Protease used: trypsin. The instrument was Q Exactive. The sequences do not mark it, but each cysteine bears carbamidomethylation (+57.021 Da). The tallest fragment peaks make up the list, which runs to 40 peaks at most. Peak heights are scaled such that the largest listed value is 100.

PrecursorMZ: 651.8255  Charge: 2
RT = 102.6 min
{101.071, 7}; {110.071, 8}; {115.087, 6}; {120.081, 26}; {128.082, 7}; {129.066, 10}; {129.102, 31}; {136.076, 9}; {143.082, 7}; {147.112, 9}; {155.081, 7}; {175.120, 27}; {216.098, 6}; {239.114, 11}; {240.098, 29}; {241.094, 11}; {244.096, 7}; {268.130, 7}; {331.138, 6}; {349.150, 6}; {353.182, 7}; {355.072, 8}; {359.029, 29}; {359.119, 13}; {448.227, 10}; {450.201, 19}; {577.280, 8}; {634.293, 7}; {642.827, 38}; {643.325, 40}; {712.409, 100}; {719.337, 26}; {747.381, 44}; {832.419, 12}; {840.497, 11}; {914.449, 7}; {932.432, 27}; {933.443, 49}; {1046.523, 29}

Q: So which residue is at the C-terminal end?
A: Arginine (R)

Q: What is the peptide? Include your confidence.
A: QQLGEGLESWR (confidence 0.99)

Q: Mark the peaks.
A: 101.07 a1; 175.12 y1; 239.11 b2-H2O; 240.10 b2-NH3; 353.18 b3-NH3; 448.23 y3; 577.28 y4; 642.83 precursor-H2O^2; 643.33 precursor-H2O^2 M+1; 747.38 y6; 933.44 y8; 1046.52 y9

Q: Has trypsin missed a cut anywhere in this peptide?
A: It has none.

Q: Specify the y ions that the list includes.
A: y1, y3, y4, y6, y8 and y9.

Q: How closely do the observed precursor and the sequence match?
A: The m/z should be 651.8255 in theory, so the error is 0.0 ppm.